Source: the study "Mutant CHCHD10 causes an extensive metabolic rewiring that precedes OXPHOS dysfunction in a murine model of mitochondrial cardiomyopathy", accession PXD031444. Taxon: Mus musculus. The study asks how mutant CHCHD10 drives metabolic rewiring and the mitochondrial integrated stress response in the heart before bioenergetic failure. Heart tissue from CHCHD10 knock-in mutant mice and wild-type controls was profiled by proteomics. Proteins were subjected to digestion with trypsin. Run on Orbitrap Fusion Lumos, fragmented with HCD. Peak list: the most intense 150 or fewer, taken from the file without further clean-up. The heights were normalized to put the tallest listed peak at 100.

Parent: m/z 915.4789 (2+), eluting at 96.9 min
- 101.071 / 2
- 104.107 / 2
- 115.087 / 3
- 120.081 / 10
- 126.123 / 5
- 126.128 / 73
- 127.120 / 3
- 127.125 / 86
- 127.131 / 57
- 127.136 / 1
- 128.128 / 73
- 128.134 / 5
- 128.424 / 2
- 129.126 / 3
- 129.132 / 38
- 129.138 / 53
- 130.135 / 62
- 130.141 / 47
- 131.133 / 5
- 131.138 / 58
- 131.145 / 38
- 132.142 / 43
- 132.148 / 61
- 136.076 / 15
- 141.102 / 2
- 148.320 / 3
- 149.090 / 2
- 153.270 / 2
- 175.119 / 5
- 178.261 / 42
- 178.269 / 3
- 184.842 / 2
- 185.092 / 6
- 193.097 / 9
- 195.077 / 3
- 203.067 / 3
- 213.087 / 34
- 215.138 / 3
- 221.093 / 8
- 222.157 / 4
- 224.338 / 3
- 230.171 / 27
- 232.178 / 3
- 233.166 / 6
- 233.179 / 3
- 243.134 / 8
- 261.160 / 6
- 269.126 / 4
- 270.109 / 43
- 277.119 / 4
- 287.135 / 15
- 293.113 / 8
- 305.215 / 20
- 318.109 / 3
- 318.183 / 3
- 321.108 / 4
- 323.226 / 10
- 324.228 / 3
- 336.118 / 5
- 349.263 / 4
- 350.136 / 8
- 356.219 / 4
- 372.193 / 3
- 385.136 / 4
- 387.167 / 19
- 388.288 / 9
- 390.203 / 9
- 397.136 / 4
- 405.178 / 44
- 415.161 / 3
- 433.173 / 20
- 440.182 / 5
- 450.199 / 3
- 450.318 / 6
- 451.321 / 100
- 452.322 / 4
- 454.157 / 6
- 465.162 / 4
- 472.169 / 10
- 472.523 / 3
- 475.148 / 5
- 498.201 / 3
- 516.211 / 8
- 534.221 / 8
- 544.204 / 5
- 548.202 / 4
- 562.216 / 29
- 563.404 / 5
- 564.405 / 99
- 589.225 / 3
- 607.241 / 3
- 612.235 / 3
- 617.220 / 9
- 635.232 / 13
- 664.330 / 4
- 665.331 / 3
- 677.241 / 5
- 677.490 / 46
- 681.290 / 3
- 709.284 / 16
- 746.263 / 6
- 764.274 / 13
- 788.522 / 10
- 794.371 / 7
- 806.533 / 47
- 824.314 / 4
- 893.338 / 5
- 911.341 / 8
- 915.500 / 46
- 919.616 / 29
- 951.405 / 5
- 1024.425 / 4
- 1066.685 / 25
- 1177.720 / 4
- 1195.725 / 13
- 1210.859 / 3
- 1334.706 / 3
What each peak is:
120.081	imm(F)
126.123	tag reporter
126.128	tag reporter
127.120	tag reporter
127.125	tag reporter
127.131	tag reporter
127.136	tag reporter
128.128	tag reporter
128.134	tag reporter
129.126	tag reporter
129.132	tag reporter
129.138	tag reporter
130.135	tag reporter
130.141	tag reporter
131.133	tag reporter
131.138	tag reporter
131.145	tag reporter
132.142	tag reporter
132.148	tag reporter
136.076	imm(Y)
185.092	internal DP-CO
193.097	internal GY-CO
203.067	b_2
213.087	internal DP
215.138	internal LE-CO
221.093	internal GY
233.166	internal FL-CO
243.134	internal LE
261.160	internal FL
270.109	internal PDG
277.119	internal EF
293.113	internal YE
305.215	whole tag
336.118	internal DGY
350.136	internal GYE
356.219	internal LEI
372.193	internal EFL-H2O
385.136	internal DPDG
390.203	internal EFL
397.136	b_4-H2O
433.173	internal PDGY
440.182	internal YEF
451.321	y_1
452.322	y_1 isotope
454.157	b_5-H2O
465.162	internal DGYE
472.169	b_5
562.216	internal PDGYE
564.405	y_2
607.241	a_6
617.220	b_6-H2O
635.232	b_6
677.490	y_3
709.284	internal PDGYEF
746.263	b_7-H2O
764.274	b_7
788.522	y_4-H2O
806.533	y_4
893.338	b_8-H2O
911.341	b_8
919.616	y_5
1024.425	b_9
1066.685	y_6
1177.720	y_7-H2O
1195.725	y_7
Assignment: SDPDGYEFLEILK(+304.21)
Probability: 0.99
PTMs: a TMTpro tag on K13 | Elemental formula: C78[13C]7H129N15[15N]2O27 | Explained intensity: 80% | Organism: Mus musculus